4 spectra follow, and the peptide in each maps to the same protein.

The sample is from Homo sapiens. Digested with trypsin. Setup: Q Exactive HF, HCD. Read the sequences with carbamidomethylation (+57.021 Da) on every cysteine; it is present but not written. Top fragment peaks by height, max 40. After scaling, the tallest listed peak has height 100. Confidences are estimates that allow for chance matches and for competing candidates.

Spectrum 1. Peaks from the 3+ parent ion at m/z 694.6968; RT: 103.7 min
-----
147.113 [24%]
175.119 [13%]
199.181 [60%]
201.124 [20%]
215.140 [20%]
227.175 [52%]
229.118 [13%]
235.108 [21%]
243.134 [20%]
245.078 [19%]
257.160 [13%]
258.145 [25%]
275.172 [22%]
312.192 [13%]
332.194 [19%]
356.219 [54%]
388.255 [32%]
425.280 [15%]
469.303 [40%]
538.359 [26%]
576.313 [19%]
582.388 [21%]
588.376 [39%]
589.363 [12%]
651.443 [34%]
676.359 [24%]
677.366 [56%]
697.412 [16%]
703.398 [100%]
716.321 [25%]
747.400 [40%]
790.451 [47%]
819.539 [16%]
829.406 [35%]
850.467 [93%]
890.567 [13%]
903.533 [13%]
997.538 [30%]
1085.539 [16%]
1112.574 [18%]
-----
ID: LLELLDEGSDFFDSLLQK
Est. probability: 0.99
Other possibilities: n/a
Identified fragments: y6 = 703.398, y7 = 850.467, a2 = 199.181, b3 = 356.219, b2 = 227.175, b4 = 469.303, y5 = 588.376, y3 = 388.255, y8 = 997.538, y2-NH3 = 258.145, y1 = 147.113, y2 = 275.172, b5 = 582.388, int. SL = 201.124, int. LE = 243.134, int. LE-CO = 215.140, int. DE = 245.078, y9 = 1112.574, b6 = 697.412, b10 = 1085.539, int. LD = 229.118, y2-H2O = 257.160

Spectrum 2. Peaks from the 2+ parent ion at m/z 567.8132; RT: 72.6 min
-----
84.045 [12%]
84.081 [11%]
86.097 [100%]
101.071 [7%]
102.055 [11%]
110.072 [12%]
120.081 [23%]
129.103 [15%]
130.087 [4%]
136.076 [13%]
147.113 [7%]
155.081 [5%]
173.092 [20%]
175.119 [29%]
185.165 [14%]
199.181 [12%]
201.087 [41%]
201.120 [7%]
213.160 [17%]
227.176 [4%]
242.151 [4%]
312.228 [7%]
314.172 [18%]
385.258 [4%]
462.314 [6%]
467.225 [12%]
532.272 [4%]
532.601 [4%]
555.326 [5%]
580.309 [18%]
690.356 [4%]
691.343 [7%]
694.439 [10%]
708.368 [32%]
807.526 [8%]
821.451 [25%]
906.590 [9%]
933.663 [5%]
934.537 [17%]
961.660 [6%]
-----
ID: AELLQLYER
Est. probability: 0.99
Other possibilities: n/a
Identified fragments: immonium L/I = 86.097, b2 = 201.087, y5 = 708.368, y1 = 175.119, y6 = 821.451, a2 = 173.092, b3 = 314.172, y4 = 580.309, y7 = 934.537, immonium Y = 136.076, y3 = 467.225, immonium E-H2O = 84.045, int. LL-CO = 199.181, immonium E = 102.055, immonium Q = 101.071, y5-NH3 = 691.343, int. LL = 227.176, y5-H2O = 690.356, int. LQ = 242.151

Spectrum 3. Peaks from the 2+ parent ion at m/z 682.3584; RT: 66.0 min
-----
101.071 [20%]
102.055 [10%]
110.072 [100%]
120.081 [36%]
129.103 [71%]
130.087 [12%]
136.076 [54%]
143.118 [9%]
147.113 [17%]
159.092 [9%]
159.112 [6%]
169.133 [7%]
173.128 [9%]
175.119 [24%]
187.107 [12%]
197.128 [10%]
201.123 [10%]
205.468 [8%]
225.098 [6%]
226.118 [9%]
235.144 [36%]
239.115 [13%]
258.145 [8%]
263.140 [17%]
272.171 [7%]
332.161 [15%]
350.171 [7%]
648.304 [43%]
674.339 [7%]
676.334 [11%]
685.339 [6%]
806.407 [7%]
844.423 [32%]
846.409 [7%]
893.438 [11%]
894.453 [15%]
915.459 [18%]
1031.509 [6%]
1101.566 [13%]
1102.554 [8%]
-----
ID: YVSVAPVPDTMGK
Est. probability: 0.90
Other possibilities: n/a
Identified fragments: y1-H2O = 129.103, immonium Y = 136.076, y6 = 648.304, a2 = 235.144, y8 = 844.423, y9 = 915.459, b2 = 263.140, y1 = 147.113, b3-H2O = 332.161, y11 = 1101.566, y2-NH3 = 187.107, y1-NH3 = 130.087, int. SVA = 258.145, b3 = 350.171

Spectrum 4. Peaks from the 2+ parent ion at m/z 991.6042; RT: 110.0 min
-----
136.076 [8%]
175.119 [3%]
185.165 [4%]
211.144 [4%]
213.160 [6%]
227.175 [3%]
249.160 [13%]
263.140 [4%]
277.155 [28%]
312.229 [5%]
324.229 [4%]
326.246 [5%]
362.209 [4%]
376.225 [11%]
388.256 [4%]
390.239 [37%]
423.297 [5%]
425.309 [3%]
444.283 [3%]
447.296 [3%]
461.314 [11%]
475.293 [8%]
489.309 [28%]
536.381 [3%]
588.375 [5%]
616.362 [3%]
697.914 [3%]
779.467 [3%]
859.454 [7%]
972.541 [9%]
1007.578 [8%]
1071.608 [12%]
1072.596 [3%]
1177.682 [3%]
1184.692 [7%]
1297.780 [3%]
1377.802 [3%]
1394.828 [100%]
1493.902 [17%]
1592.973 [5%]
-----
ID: YILVVPLIVINELDGLAK
Est. probability: 0.99
Other possibilities: n/a
Identified fragments: y13 = 1394.828, b3 = 390.239, b2 = 277.155, b4 = 489.309, y14 = 1493.902, a2 = 249.160, y10 = 1071.608, a4 = 461.314, y9 = 972.541, immonium Y = 136.076, y8 = 859.454, y11 = 1184.692, int. LV = 213.160, int. VPLI = 423.297, int. LVV = 312.229, y15 = 1592.973, b5 = 588.375, int. ILV = 326.246, y4 = 388.256, int. LV-CO = 185.165, int. PL = 211.144, int. PLI = 324.229, int. IL = 227.175, int. PLIVI = 536.381, y6 = 616.362, y12 = 1297.780, y13-NH3 = 1377.802, y13++ = 697.914

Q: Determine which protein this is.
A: Telomerase-binding protein EST1A (SMG6, Q86US8).

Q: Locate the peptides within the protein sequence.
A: AELLQLYER (617-625), LLELLDEGSDFFDSLLQK (674-691), YVSVAPVPDTMGK (1153-1165), YILVVPLIVINELDGLAK (1271-1288).

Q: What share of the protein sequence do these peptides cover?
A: Coverage 4% (58/1419 residues).